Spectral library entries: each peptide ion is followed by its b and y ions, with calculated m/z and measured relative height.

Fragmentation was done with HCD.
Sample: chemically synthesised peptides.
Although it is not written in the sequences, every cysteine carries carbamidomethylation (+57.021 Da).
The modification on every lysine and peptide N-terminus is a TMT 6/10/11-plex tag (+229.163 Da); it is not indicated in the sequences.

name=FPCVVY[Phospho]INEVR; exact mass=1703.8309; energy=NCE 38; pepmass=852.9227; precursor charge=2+
#mass/charge | INTENSITY % | assignment
175.1190 | 46 | y1+
274.1874 | 47 | y2+
377.2386 | 100 | b1+
403.2299 | 7 | y3+
474.2914 | 3 | b2+
517.2729 | 9 | y4+
630.3569 | 7 | y5+
634.3220 | 11 | b3+
664.8071 | 2 | y10++
733.3904 | 19 | b4+
832.4589 | 19 | b5+
873.3866 | 7 | y6+
972.4550 | 9 | y7+
1071.5234 | 7 | y8+
1075.4885 | 7 | b6+
1188.5726 | 2 | b7+
1302.6155 | 1 | b8+
1328.6068 | 28 | y10+
1530.7266 | 4 | b10+

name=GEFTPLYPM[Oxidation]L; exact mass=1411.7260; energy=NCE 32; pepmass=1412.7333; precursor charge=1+
#mass/charge | INTENSITY % | assignment
279.1373 | 5 | y2+
287.1917 | 4 | b1+
376.1901 | 37 | y3+
416.2343 | 24 | b2+
539.2534 | 8 | y4+
563.3027 | 35 | b3+
664.3503 | 100 | b4+
749.3902 | 7 | y6+
761.4031 | 6 | b5+
874.4872 | 91 | b6+
1037.5505 | 77 | b7+
1134.6033 | 2 | b8+

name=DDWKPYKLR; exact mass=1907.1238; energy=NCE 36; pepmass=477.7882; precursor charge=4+
#mass/charge | INTENSITY % | assignment
175.1190 | 47 | y1+
345.1971 | 16 | b1+
421.6165 | 3 | y6+++
453.2921 | 21 | y5++
460.2241 | 68 | b2+
483.6429 | 100 | y7+++
502.2843 | 45 | b4++
521.9852 | 24 | y8+++
540.9833 | 37 | b7+++
578.6780 | 42 | b8+++
646.3034 | 3 | b3+
905.5770 | 8 | y5+

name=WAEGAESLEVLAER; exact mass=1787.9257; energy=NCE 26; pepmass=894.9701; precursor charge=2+
#mass/charge | INTENSITY % | assignment
175.1190 | 85 | y1+
304.1616 | 7 | y2+
375.1987 | 15 | y3+
415.2425 | 6 | y7++
416.2495 | 100 | b1+
487.2866 | 63 | b2+
488.2827 | 24 | y4+
587.3511 | 52 | y5+
616.3292 | 95 | b3+
651.8304 | 11 | y12++
673.3507 | 16 | b4+
716.3937 | 17 | y6+
744.3878 | 28 | b5+
829.4778 | 10 | y7+
873.4304 | 56 | b6+
916.5098 | 45 | y8+
960.4624 | 15 | b7+
1045.5524 | 20 | y9+
1073.5465 | 13 | b8+
1116.5895 | 12 | y10+
1173.6110 | 88 | y11+
1202.5891 | 57 | b9+
1301.6575 | 33 | b10+
1302.6536 | 60 | y12+
1373.6907 | 96 | y13+
1414.7416 | 23 | b11+
1485.7787 | 12 | b12+
1614.8213 | 41 | b13+